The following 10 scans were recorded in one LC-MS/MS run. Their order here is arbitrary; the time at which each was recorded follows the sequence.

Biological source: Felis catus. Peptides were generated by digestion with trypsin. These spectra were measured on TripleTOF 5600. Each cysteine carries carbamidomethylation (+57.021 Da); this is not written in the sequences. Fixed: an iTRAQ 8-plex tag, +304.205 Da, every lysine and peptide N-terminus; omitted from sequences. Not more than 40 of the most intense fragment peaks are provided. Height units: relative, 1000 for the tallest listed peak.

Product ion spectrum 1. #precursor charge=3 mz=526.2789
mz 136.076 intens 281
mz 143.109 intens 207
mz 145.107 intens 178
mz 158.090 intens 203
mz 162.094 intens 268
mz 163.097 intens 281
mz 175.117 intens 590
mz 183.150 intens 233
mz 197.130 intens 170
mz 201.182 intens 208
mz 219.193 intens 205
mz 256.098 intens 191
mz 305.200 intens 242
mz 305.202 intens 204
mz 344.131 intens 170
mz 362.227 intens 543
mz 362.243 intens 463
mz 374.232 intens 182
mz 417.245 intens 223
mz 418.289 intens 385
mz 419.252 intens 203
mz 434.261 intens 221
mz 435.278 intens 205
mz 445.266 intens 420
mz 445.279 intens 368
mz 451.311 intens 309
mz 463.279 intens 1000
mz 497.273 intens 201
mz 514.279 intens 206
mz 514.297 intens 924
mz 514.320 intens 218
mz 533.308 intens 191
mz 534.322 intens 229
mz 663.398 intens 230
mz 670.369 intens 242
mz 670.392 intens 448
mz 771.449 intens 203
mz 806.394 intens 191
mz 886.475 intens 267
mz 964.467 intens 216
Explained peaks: 158.090: y1-NH3; 175.117: y1; 197.130: int(VP); 362.227: b1; 417.245: y3; 435.278: a2; 445.266: b2-H2O; 463.279: b2; 497.273: y4-NH3; 514.297: y4; 670.392: y6; 771.449: y7; 806.394: b5; 886.475: y8; 964.467: b7
Best match: GTPMDTGVPLER
Match confidence: 0.99
RT: 26.2 min

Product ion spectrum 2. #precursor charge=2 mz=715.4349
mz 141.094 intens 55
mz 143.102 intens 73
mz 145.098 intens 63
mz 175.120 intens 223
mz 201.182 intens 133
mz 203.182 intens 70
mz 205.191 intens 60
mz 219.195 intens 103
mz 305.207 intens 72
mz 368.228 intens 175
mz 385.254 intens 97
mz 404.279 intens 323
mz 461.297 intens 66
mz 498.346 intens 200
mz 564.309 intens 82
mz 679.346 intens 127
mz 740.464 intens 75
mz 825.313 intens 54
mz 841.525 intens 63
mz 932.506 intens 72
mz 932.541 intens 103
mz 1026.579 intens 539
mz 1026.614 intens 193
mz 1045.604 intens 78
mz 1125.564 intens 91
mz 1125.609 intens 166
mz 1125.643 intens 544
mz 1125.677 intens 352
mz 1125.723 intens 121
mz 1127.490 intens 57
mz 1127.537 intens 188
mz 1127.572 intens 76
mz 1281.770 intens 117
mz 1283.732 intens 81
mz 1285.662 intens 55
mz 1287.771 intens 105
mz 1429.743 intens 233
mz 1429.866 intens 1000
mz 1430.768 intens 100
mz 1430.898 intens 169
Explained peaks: 175.120: y1; 368.228: y3-NH3; 385.254: y3; 404.279: b1; 461.297: b2; 498.346: y4; 740.464: y6; 841.525: y7; 932.541: b6; 1026.579: y9; 1045.604: b7; 1125.643: b8-NH3; 1429.866: prec
Best match: VGQTLELPLR
Match confidence: 0.99
RT: 35.4 min

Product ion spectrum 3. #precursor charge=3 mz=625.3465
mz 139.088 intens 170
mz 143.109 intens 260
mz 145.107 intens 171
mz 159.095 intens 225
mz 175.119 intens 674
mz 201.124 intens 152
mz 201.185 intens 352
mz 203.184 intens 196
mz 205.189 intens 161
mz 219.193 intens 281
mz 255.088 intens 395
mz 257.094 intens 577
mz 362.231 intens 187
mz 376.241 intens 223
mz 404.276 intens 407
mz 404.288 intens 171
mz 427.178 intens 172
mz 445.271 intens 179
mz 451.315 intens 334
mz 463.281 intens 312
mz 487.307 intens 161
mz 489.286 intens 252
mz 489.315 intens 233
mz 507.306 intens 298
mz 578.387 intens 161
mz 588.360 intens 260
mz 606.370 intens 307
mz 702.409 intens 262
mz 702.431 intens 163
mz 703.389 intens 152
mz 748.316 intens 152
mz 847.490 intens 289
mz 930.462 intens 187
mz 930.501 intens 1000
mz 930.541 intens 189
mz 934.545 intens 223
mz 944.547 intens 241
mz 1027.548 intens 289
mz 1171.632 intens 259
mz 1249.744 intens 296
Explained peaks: 175.119: y1; 507.306: b2; 578.387: a3; 588.360: b3-H2O; 606.370: b3; 702.409: y6; 847.490: b6; 930.501: y8; 944.547: b7; 1027.548: y9; 1171.632: y11
Best match: TTVPSGPPMTAILER
Match confidence: 0.99
RT: 35.8 min

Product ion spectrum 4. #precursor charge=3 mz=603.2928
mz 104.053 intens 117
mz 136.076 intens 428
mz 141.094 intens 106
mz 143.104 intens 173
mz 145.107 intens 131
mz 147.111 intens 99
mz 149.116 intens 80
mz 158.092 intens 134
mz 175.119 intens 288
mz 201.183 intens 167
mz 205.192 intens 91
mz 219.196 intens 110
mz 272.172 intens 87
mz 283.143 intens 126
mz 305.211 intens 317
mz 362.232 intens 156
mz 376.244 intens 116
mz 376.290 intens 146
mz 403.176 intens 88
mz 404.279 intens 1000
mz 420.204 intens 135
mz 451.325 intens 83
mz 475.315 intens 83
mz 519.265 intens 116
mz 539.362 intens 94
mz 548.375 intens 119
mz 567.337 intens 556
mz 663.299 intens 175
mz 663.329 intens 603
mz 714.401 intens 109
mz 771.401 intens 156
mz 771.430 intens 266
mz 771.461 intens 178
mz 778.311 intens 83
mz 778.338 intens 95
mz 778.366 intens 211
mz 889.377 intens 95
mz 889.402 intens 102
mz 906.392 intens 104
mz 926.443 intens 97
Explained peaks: 104.053: immonium M; 136.076: immonium Y; 158.092: y1-NH3; 175.119: y1; 305.211: whole tag; 376.290: a1; 403.176: y3-NH3; 404.279: b1; 420.204: y3; 519.265: y4; 567.337: b2; 663.329: y6; 714.401: b3; 771.430: b4; 778.338: y7; 889.377: y8-NH3; 906.392: y8
Best match: VYFGMQDGSVNMR
Match confidence: 0.99
RT: 34.1 min

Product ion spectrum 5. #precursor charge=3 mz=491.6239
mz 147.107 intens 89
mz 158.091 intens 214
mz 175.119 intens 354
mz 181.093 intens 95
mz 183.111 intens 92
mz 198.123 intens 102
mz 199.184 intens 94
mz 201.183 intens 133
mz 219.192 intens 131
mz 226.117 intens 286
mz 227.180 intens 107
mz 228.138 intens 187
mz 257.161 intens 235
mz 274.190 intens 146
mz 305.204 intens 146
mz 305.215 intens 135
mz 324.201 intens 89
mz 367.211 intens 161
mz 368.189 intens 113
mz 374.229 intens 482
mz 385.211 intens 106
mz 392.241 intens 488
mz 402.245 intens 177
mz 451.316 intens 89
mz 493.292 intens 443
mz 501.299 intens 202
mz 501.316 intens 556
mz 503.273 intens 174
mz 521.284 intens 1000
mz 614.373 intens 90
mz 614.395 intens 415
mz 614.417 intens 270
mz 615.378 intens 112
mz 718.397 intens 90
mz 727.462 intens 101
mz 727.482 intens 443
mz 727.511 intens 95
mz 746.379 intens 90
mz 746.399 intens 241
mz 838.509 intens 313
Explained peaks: 158.091: y1-NH3; 175.119: y1; 198.123: int(PQ-CO); 226.117: int(PQ); 257.161: y2-NH3; 274.190: y2; 305.215: whole tag; 392.241: b1; 402.245: y3; 493.292: a2; 501.316: y4; 503.273: b2-H2O; 521.284: b2; 614.395: y5; 727.482: y6; 746.399: b4; 838.509: y7-NH3
Best match: SEPQLIVQVR
Match confidence: 0.99
RT: 28.1 min

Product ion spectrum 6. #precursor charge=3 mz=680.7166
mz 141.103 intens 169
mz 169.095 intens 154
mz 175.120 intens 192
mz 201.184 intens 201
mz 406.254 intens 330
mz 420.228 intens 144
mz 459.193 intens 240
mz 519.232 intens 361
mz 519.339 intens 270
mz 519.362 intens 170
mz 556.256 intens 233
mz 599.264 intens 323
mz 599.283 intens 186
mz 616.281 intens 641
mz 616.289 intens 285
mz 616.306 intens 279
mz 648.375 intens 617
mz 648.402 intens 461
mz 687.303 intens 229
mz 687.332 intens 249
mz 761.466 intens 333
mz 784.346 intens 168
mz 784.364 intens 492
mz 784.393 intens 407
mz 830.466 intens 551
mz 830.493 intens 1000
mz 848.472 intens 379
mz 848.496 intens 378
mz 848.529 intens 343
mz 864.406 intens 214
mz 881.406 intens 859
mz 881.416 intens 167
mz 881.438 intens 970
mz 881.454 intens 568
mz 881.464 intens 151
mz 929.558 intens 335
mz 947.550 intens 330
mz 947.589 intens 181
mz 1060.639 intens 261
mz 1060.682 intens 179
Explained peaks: 141.103: int(PA-CO); 169.095: int(PA); 175.120: y1; 406.254: b1; 519.232: y4; 519.339: b2; 599.264: y5-NH3; 616.289: y5; 648.375: b3; 687.332: y6; 761.466: b4; 784.364: y7; 830.493: b5-H2O; 848.496: b5; 864.406: y8-NH3; 881.438: y8; 929.558: b6-H2O; 947.589: b6; 1060.639: b7
Best match: TLELSVLVPPAPPSCR
Match confidence: 0.99
RT: 40.8 min

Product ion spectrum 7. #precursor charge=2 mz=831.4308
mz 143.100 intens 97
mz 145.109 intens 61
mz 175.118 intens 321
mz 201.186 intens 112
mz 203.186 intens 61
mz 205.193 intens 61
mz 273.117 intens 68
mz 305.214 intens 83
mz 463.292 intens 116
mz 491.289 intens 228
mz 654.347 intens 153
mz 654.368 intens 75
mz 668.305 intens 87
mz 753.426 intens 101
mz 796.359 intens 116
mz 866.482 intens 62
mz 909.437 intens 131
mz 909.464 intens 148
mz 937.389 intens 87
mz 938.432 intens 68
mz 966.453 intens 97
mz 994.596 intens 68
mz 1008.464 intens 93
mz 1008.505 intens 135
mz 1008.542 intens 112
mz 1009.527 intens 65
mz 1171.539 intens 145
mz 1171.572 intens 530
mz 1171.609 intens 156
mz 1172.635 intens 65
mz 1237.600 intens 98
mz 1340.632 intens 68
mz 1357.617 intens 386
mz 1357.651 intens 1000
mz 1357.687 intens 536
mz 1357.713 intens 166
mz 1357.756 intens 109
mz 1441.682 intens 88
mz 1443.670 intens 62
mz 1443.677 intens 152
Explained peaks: 175.118: y1; 273.117: y2-NH3; 305.214: whole tag; 463.292: a1; 491.289: b1; 654.347: b2; 668.305: y5; 753.426: b3; 796.359: y6; 909.437: y7; 1008.505: y8; 1171.572: y9
Best match: WYVLQTNYDR
Match confidence: 0.99
RT: 38.9 min

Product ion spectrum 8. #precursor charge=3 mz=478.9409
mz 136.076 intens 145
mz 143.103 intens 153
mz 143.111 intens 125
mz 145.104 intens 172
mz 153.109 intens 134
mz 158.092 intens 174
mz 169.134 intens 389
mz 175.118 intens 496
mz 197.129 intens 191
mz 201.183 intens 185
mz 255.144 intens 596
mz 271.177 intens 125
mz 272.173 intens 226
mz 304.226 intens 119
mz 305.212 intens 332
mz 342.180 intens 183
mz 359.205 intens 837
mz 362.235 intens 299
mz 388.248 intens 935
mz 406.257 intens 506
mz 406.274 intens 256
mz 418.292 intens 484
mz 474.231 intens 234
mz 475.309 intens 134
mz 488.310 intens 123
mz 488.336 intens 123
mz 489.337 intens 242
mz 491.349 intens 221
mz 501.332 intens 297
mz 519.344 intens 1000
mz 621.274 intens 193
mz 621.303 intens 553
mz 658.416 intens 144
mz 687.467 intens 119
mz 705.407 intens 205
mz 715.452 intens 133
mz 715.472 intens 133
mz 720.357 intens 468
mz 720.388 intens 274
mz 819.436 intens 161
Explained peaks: 158.092: y1-NH3; 169.134: int(PV-CO); 175.118: y1; 197.129: int(PV); 255.144: y2-NH3; 272.173: y2; 305.212: whole tag; 342.180: y3-NH3; 359.205: y3; 406.257: b1; 474.231: y4; 491.349: a2; 501.332: b2-H2O; 519.344: b2; 621.303: y5; 687.467: a4; 715.472: b4; 720.357: y6; 819.436: y7
Best match: TLPVVFDSPR
Match confidence: 0.99
RT: 34.3 min

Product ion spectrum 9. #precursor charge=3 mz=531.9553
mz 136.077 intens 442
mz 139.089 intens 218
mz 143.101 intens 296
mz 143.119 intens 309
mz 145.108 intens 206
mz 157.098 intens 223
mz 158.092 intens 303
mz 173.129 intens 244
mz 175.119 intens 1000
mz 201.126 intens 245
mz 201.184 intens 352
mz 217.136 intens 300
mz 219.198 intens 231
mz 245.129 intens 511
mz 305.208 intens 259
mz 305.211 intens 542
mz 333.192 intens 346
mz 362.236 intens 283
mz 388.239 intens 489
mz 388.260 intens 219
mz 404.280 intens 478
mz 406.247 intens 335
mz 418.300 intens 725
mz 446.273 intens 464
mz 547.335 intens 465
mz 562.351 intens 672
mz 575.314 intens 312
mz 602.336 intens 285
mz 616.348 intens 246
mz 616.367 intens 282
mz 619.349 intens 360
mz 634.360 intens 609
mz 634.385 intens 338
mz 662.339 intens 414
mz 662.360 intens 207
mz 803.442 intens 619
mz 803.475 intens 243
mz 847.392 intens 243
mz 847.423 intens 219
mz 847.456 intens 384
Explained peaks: 158.092: y1-NH3; 175.119: y1; 305.211: whole tag; 333.192: y3; 418.300: b1; 446.273: y4; 547.335: b2; 575.314: y5; 616.367: b3-H2O; 634.360: b3; 662.339: y6; 847.423: y8
Best match: LESLGQSELASR
Match confidence: 0.99
RT: 33.1 min

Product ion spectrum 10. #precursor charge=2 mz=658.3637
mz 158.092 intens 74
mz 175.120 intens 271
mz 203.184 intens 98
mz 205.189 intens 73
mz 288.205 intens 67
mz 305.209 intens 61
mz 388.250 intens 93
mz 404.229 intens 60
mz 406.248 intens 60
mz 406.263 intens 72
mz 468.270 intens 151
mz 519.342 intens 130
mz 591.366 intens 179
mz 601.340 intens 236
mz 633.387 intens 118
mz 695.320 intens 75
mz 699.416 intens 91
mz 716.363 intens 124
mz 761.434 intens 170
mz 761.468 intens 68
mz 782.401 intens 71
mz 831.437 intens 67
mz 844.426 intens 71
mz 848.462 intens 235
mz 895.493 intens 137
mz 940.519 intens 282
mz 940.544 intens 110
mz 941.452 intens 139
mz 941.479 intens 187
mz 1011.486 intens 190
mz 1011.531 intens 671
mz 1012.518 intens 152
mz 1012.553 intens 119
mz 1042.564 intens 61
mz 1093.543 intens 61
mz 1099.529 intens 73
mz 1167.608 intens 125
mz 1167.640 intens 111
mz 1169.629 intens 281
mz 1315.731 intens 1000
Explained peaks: 158.092: y1-NH3; 175.120: y1; 404.229: y3-NH3; 468.270: b1; 591.366: y5; 782.401: b4; 831.437: y7-NH3; 848.462: y7; 895.493: b5; 1042.564: b6; 1315.731: prec
Best match: YQEGIFVR
Match confidence: 0.99
RT: 28.6 min